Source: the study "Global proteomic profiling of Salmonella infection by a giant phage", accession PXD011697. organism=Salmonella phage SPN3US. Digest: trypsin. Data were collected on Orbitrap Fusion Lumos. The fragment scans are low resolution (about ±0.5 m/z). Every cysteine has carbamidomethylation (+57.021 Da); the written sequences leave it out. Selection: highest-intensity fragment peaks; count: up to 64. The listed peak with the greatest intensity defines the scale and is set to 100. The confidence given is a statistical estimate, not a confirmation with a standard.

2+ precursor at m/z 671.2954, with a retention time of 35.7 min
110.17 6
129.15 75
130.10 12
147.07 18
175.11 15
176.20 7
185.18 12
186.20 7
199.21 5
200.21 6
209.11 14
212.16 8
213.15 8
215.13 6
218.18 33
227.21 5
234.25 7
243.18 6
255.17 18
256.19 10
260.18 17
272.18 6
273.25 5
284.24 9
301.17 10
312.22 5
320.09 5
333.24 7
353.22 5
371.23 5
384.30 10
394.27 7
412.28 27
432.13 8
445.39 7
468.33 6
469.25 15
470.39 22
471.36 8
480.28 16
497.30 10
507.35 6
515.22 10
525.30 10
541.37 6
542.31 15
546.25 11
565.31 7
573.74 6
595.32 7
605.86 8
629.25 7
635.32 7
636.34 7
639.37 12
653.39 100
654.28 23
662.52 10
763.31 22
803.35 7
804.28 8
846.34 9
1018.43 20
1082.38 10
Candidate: MKGDM(ox)PADFDAK
How sure: firm
Formula: C56H88N14O20S2; Intensity explained: 30%; Cleavages seen: 9 of 11; Order taken from the database: G3-D4, P6-A7
Interpreted peaks:
129.15,y1-H2O
218.18,y2
763.31,y7
147.07,y1
260.18,b2
480.28,y4
1082.38,y10
662.52,prec-H2O^2
605.86,y11^2
432.13,b4
595.32,y5
333.24,y3
200.21,y2-H2O
243.18,b2-NH3